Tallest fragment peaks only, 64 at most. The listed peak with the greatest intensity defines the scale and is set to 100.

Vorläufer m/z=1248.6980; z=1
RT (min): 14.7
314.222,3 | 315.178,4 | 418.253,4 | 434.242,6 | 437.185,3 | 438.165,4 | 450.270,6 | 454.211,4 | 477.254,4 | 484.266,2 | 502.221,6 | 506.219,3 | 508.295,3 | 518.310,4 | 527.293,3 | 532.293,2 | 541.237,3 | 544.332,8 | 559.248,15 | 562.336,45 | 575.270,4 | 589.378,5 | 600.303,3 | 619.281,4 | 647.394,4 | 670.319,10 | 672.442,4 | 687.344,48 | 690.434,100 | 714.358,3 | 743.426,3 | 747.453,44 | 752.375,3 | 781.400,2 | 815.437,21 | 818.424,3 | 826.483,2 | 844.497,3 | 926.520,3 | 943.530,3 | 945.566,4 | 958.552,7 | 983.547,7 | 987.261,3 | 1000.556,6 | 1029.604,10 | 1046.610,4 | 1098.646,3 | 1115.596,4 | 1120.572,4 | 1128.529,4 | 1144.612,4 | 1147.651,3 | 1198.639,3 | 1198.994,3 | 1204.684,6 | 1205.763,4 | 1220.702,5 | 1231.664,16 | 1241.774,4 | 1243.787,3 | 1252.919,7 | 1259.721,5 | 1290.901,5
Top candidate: TFGKKKGPNANS, probability 0.90
Modified residues: none
Share of listed intensity explained: 67%
Bonds covered: 9 of 11
Protein's organism: Homo sapiens
Residues whose order the peaks leave open: T1-F2, N11-S12
Assigned peaks: 502.221 -> y5; 559.248 -> y6; 687.344 -> y7; 815.437 -> y8; 943.530 -> y9; 1000.556 -> y10; 434.242 -> b4; 562.336 -> b5; 690.434 -> b6; 747.453 -> b7; 844.497 -> b8; 958.552 -> b9; 1029.604 -> b10; 541.237 -> y6-H2O; 670.319 -> y7-NH3; 926.520 -> y9-NH3; 826.483 -> b8-H2O; 1231.664 -> precursor-NH3; 314.222 -> GKK internal

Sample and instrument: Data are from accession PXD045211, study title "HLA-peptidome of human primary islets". Sample origin: Homo sapiens. Recorded for this sample: material: pancreatic islets; clinical group: non-diabetic donor; treatment: none (untreated); extract: HLA class I-bound peptides (W6/32 immunoprecipitation). Proteolytic digestion was not part of the sample preparation. MS/MS acquired on timsTOF SCP.